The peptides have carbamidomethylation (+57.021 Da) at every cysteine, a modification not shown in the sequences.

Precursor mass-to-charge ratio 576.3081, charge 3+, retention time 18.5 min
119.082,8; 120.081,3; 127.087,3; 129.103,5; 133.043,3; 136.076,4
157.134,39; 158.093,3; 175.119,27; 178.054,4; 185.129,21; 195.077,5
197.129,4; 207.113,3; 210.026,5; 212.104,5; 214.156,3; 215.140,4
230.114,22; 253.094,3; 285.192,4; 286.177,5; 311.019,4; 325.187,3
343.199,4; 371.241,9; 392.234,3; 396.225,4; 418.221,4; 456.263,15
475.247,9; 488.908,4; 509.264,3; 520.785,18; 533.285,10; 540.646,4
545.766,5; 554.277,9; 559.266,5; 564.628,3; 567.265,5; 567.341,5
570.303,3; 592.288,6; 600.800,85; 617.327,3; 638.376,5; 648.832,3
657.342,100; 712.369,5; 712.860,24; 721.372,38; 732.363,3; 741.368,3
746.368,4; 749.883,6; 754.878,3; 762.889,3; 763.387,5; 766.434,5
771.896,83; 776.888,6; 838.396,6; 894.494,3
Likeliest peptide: ALTQLCEQQAGRPVR, probability 0.99
Calculated monoisotopic mass: 1725.8944 Da
Precursor error: +4.6 ppm
Bond coverage: 9 of 14
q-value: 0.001
Species: Candidatus Nitrospira
Observed mass: 1725.902 Da
Stretches of unproven order: A1-L2, Q9-R12, P13-V14
Assigned peaks:
- y1, 175.119
- y3, 371.241
- y7++, 392.234
- y8++, 456.263
- y9++, 520.785
- y10++, 600.800
- y11++, 657.342
- y12++, 721.372
- y13++, 771.896
- b2, 185.129
- b3, 286.177
- y1-NH3, 158.093
- y5-NH3, 567.341
- y6-NH3, 638.376
- y7-NH3, 766.434
- y8-NH3, 894.494
- y10-NH3++, 592.288
- y11-NH3++, 648.832
- y12-H2O++, 712.369
- y12-NH3++, 712.860
- y13-H2O++, 762.889
- y13-NH3++, 763.387
- b4-H2O, 396.225
- a2, 157.134
- precursor-H2O+++, 570.303
- int(PV), 197.129
- int(TQ-H2O), 212.104
- int(LT), 215.140
- int(TQ), 230.114
- int(LTQ-H2O), 325.187
- int(LTQ), 343.199
- Imm-C(cam), 133.043

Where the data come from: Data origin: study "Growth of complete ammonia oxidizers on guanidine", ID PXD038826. The sample comes from Candidatus Nitrospira inopinata. For digestion, trypsin was used. The spectra come from Q Exactive HF, and fragmentation was by HCD.